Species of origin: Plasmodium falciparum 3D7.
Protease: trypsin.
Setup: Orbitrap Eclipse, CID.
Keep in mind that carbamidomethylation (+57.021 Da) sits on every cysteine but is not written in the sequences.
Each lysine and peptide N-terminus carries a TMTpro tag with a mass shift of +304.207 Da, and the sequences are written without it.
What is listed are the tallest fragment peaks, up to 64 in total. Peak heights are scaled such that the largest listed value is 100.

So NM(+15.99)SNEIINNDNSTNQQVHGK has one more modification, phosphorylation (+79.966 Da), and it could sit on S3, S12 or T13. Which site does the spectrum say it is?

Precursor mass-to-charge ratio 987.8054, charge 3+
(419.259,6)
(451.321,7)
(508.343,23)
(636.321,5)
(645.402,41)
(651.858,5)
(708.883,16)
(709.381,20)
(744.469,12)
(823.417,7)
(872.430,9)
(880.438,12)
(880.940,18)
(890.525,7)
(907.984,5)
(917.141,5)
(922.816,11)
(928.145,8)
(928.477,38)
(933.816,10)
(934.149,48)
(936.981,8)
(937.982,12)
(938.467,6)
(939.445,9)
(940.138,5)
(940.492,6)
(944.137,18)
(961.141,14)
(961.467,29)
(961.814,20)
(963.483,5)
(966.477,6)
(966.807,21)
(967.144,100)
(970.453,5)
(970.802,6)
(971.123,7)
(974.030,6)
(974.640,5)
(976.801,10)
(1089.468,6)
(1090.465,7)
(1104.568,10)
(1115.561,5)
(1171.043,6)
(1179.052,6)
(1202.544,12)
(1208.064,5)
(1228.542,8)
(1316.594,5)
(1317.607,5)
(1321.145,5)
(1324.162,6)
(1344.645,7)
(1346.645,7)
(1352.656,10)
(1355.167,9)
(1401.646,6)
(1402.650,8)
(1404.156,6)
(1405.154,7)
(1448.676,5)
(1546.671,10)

The site turns out to be S3: NM(+15.99)S(+79.97)NEIINNDNSTNQQVHGK. Checked against y10^2 at 708.883, y13^2 at 880.438 and b7 at 1202.544: S3 fits, no fit for S12. Supporting ion data: y10^2 at 708.883, y13^2 at 880.438 and b7 at 1202.544. Fit: S3, not T13.

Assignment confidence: almost certain
Fragment matches: 645.402 y3, 508.343 y2, 709.381 y10^2 13C, 880.940 y13^2 13C, 708.883 y10^2, 880.438 y13^2, 744.469 y4, 1202.544 b7, 1104.568 b7-98, 936.981 y14^2, 451.321 y1, 823.417 y12^2, 1090.465 b6 13C, 419.259 b1, 1089.468 b6, 966.477 precursor-64^3, 651.858 y9^2, 1317.607 b8 13C, 1316.594 b8